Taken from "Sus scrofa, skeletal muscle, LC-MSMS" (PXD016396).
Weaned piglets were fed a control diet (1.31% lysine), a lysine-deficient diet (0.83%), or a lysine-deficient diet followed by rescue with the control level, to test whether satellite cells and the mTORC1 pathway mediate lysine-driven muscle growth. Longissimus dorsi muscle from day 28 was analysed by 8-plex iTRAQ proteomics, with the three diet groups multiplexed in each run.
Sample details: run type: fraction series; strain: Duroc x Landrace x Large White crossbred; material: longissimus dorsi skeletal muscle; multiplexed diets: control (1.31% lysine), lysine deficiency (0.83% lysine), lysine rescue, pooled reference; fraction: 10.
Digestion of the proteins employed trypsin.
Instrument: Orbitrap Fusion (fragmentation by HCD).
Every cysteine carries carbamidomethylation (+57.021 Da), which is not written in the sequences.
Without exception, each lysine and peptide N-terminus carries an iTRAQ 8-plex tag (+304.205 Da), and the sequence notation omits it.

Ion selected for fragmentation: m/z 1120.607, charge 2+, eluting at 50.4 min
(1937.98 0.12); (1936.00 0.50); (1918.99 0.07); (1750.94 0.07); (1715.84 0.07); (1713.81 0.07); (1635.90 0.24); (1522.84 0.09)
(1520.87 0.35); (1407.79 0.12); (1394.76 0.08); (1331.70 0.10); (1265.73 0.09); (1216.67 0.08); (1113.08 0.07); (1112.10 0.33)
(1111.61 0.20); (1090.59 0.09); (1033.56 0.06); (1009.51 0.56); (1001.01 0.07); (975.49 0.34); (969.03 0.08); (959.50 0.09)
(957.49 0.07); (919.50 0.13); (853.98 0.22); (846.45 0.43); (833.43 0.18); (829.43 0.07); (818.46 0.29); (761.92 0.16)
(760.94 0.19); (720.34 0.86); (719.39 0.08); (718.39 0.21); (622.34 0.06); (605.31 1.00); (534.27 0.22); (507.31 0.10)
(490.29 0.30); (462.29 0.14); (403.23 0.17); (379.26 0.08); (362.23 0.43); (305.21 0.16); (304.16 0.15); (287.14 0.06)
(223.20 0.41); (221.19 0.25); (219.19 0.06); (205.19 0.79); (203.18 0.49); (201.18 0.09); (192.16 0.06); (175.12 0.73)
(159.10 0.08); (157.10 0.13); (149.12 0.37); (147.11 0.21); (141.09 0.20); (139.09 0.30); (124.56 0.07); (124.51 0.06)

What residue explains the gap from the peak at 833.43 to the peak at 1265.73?
The spacing of 432.30 matches lysine (K) with an iTRAQ 8-plex tag, whose residue mass is 432.30.

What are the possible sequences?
{"GQDDLKEQLAMVER": "near certain"}

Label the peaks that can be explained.
175.12: y1 +R, 304.16: y2 +E, 403.23: y3 +V, 534.27: y4 +M, 718.39: y6 +LA, 846.45: y7 +Q, 975.49: y8 +E, 1407.79: y9 +K, 1520.87: y10 +L, 760.94: y10(2+), 1750.94: y12 +DD, 362.23: b1 +G, 490.29: b2 +Q, 605.31: b3 +D, 720.34: b4 +D, 833.43: b5 +L, 1265.73: b6 +K, 1394.76: b7 +E, 1522.84: b8 +Q, 761.92: b8(2+), 1635.90: b9 +L, 818.46: b9(2+), 853.98: b10(2+) +A, 919.50: b11(2+) +M, 969.03: b12(2+) +V, 1033.56: b13(2+) +E, 287.14: y2-NH3, 829.43: y7-NH3, 957.49: y8-H2O, 462.29: a2, 1111.61: precursor-H2O(2+), 1112.10: precursor-NH3(2+)

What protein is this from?
Myosin-4 (MYH4, Q9TV62), residues 1665 to 1678 (shared; other genes: 7).